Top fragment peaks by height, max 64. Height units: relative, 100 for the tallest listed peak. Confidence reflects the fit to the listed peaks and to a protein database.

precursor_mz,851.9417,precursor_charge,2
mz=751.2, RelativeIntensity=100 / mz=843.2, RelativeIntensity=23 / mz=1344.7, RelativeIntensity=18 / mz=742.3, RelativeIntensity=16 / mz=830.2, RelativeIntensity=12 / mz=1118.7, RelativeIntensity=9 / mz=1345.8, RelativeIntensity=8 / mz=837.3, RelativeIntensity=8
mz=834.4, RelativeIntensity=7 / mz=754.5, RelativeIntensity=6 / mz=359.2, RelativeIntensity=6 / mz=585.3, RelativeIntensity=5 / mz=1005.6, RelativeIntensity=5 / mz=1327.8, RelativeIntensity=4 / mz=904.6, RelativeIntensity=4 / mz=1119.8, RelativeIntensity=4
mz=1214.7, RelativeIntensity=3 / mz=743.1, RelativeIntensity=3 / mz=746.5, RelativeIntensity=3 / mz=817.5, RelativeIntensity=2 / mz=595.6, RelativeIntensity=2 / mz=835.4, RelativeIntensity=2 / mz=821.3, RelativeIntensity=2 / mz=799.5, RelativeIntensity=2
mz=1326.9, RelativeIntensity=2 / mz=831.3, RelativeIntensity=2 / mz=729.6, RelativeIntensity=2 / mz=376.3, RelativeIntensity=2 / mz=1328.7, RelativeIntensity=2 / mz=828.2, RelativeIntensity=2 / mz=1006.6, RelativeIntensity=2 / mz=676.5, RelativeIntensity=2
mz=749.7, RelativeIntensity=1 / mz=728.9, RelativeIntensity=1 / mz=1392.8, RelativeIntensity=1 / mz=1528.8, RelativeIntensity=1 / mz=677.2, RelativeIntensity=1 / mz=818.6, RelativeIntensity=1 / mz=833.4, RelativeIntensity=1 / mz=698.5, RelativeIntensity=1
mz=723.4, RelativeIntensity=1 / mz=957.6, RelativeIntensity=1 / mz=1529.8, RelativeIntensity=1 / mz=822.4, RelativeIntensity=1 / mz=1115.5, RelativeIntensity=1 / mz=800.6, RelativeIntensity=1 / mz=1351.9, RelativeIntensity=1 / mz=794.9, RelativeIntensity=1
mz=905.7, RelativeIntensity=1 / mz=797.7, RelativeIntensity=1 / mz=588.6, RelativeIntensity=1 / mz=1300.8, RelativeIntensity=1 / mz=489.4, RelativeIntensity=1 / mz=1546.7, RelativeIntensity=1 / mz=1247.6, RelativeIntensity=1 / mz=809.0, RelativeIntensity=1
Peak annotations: y4 376.3, y8 746.5, y9 +A 817.5, y10 +S 904.6, y11 +T 1005.6, y12 +L 1118.7, y14 +PE 1344.7, y15++ +R 751.2, b5 585.3, b12 1214.7, y15-H2O++ or y15-NH3++ 742.3, parent-H2O++ 843.2, y9 iso1 818.6, y10 iso1 905.7, y11 iso1 1006.6, y12 iso1 1119.8, y14 iso1 1345.8
Possible peptides:
1. SDRPELTSAGTVISGGR	99%
Precursor mass error: +2.5 ppm
Bond coverage: 9 of 16
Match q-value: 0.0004
Source protein: Electron transfer flavoprotein subunit alpha (A0A8W8HS69)
Position in protein: 209-225
Taxon: Magallana gigas
Neutral mass: 1701.869 Da
Stretches of unproven order: S1-D2, P4-E5, G10-V12, S14-R17

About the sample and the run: Species sampled: Magallana gigas. Sample details: material: gill mitochondria. The proteins were cleaved with trypsin. Dissociation method: CID. Fragment m/z values are accurate only to about 0.5.